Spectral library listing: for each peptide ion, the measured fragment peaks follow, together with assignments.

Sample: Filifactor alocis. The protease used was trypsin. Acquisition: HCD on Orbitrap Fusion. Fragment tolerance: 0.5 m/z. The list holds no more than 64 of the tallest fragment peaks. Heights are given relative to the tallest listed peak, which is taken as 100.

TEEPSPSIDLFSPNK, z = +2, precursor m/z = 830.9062
(147.1 6%) (y1)
(157.1 20%)
(185.0 30%)
(203.0 43%) (a2)
(213.3 6%)
(217.1 6%)
(231.0 92%) (b2)
(232.0 7%)
(235.2 6%)
(261.2 6%) (y2)
(270.3 15%)
(342.2 5%) (b3-H2O)
(358.2 32%) (y3)
(360.1 19%) (b3)
(361.0 9%)
(375.0 9%)
(413.6 7%)
(438.2 5%)
(445.2 30%) (y4)
(456.3 6%)
(485.5 14%)
(526.3 6%)
(559.3 81%) (y10²⁺)
(561.2 6%)
(592.3 18%) (y5)
(593.1 7%) (y5 13C)
(594.0 6%)
(597.4 6%)
(602.9 16%) (y11²⁺)
(606.9 5%)
(651.4 48%) (y12²⁺)
(652.1 9%)
(693.0 7%)
(697.5 6%)
(705.3 19%) (y6)
(709.5 6%)
(710.6 10%)
(711.4 8%)
(763.1 9%)
(808.8 5%)
(820.4 36%) (y7)
(821.4 17%) (y7 13C)
(822.5 6%)
(824.4 5%)
(836.6 5%)
(845.2 17%)
(846.0 7%)
(858.1 6%)
(884.6 6%)
(933.4 10%) (y8)
(959.2 9%)
(989.2 7%)
(1015.7 10%)
(1020.4 21%) (y9)
(1065.3 10%)
(1103.1 7%)
(1117.5 77%) (y10)
(1118.5 45%) (y10 13C)
(1204.4 18%) (y11)
(1205.4 10%) (y11 13C)
(1214.5 5%)
(1301.6 100%) (y12)
(1302.5 47%) (y12 13C)
(1430.7 6%) (y13)
Assignment confidence: 99%